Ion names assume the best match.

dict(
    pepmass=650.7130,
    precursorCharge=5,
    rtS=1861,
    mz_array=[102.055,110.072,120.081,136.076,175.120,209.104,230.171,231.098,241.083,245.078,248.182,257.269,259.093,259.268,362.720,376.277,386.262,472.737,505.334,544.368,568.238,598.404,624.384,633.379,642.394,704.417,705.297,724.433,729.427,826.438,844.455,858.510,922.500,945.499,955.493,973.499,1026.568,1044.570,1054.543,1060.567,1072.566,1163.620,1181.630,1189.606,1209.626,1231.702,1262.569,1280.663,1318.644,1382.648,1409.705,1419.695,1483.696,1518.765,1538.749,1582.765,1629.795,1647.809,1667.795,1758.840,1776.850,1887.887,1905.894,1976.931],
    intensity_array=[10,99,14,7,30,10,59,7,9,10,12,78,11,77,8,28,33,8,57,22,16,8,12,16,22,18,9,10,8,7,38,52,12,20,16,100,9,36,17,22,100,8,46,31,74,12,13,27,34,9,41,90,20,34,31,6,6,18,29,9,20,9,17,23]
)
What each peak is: y1 = 175.120, y5 = 922.500, y9 = 1382.648, y10 = 1483.696, y11 = 1582.765, b2 = 505.334, b3 = 642.394, b4 = 729.427, b5 = 844.455, b6 = 973.499, b7 = 1072.566, b8 = 1209.626, b9 = 1280.663, b10 = 1409.705, b11 = 1538.749, b12 = 1667.795, y7-CH4SO = 1060.567, y8-CH4SO = 1189.606, y9-CH4SO = 1318.644, y10-CH4SO = 1419.695, y11-CH4SO = 1518.765, y12-CH4SO = 1647.809, y13-CH4SO = 1776.850, y14-CH4SO = 1905.894, y15-CH4SO = 1976.931, b3-H2O = 624.384, b5-H2O = 826.438, b6-H2O = 955.493, a6 = 945.499, a7 = 1044.570, a8 = 1181.630, int HA = 209.104, int TE = 231.098, int EE-H2O = 241.083, int DE = 245.078, int EE = 259.093, immonium E = 102.055, immonium H = 110.072, immonium F = 120.081, tag ion = 230.171
Rank 1: FK(+229.16)HSDEVHAEEEVTEESDK(+229.16)M(+15.99)QDR (confident)
Elemental formula: C130[13C]8H215N35[15N]2O51S | Calculated mass: 3248.5297 Da | Backbone bonds with an ion: 15 of 22 | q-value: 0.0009 | Organism: Bacillus subtilis | Precursor neutral mass: 3248.529 Da | Stretches of unproven order: F1-K2, E15-D18, K19-D22

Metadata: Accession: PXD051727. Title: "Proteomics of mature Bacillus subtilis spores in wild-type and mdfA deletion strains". The sample was prepared from Bacillus subtilis PY79. Sample details: strain: PY79; material: mature spores; extract: high pH reversed-phase peptide fraction; fraction: 1. Proteins were digested with trypsin. Data acquired on Orbitrap Fusion.